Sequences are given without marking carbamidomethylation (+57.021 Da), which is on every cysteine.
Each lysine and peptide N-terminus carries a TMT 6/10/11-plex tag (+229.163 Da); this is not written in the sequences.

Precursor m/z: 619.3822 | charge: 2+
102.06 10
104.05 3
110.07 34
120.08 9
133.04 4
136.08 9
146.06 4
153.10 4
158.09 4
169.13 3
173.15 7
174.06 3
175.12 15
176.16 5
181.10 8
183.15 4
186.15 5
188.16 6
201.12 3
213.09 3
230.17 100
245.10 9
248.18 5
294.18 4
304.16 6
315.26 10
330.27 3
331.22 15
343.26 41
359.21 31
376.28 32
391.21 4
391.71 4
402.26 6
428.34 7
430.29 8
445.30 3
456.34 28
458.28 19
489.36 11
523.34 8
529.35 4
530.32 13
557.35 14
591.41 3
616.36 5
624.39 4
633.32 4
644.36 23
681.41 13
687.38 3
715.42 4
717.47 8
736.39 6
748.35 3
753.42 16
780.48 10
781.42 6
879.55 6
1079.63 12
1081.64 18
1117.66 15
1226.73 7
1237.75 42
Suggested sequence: EVVGTFK
Chance of being right: 99%
PTMs: only the fixed ones
Bonds covered: 6 of 6
Residues the ladder does not order: none
Fragment annotation: 102.06 = immonium E; 120.08 = immonium F; 230.17 = tag ion; 331.22 = a1; 359.21 = b1; 376.28 = y1; 430.29 = a2; 458.28 = b2; 523.34 = y2; 529.35 = a3; 557.35 = b3; 624.39 = y3; 681.41 = y4; 715.42 = b5; 780.48 = y5; 879.55 = y6; 1237.75 = parent

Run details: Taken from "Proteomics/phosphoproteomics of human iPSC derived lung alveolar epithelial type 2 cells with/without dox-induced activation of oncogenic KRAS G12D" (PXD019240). The sample material stems from Homo sapiens. Sample conditions: strain: iPSC line with NKX2-1 GFP and SFTPC tdTomato reporters; material: iPSC-derived alveolar epithelial type 2 cells; genotype: doxycycline-inducible KRAS G12D in AAVS1; extract: whole proteome; tmt mix: doxycycline vs vehicle. The protease used was trypsin. For these measurements the instrument was Q Exactive HF-X. Where isotope peaks gave a fragment's charge, it was converted to its singly charged m/z.